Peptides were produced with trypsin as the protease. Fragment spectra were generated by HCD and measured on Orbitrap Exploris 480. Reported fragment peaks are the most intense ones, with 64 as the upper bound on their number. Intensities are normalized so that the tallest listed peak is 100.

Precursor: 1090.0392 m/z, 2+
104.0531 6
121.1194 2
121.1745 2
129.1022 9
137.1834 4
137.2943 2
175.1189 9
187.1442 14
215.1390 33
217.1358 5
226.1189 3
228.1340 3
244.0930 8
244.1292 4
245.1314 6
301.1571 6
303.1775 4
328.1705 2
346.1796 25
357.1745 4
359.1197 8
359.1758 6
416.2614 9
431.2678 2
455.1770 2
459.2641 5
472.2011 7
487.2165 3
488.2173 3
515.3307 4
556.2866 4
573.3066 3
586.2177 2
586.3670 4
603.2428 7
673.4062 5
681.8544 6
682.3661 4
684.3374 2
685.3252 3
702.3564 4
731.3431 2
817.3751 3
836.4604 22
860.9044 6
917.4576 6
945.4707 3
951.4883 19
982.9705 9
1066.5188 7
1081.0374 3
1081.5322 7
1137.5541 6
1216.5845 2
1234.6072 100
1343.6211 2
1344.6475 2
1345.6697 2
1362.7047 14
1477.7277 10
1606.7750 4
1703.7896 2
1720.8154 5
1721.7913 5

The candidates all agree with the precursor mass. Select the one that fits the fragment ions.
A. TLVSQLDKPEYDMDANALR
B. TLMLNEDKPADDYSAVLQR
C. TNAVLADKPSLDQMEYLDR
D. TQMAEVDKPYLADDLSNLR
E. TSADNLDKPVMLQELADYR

B = TLMLNEDKPADDYSAVLQR.

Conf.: 99%
Explained peaks:
- 104.0531: imm. M
- 175.1189: y1
- 187.1442: a2
- 215.1390: b2
- 217.1358: internal-LM-CO
- 228.1340: internal-LN
- 244.0930: internal-NE
- 244.1292: internal-DK
- 245.1314: internal-LM
- 303.1775: y2
- 328.1705: b3-H2O
- 346.1796: b3
- 357.1745: internal-LNE
- 359.1197: internal-NED
- 359.1758: internal-MLN
- 416.2614: y3
- 431.2678: a4
- 459.2641: b4
- 472.2011: internal-LNED
- 487.2165: internal-NEDK
- 488.2173: internal-MLNE
- 515.3307: y4
- 573.3066: b5
- 586.3670: y5
- 681.8544: y12++
- 684.3374: b6-H2O
- 685.3252: b6-NH3
- 702.3564: b6
- 817.3751: b7
- 836.4604: y7
- 860.9044: y15++
- 917.4576: y16++
- 945.4707: b8
- 951.4883: y8
- 982.9705: y17++
- 1066.5188: y9
- 1081.0374: precursor-H2O++
- 1081.5322: precursor-NH3++
- 1137.5541: y10
- 1234.6072: y11
- 1343.6211: b12
- 1345.6697: y12-NH3
- 1362.7047: y12
- 1477.7277: y13
- 1606.7750: y14
- 1703.7896: y15-NH3
- 1720.8154: y15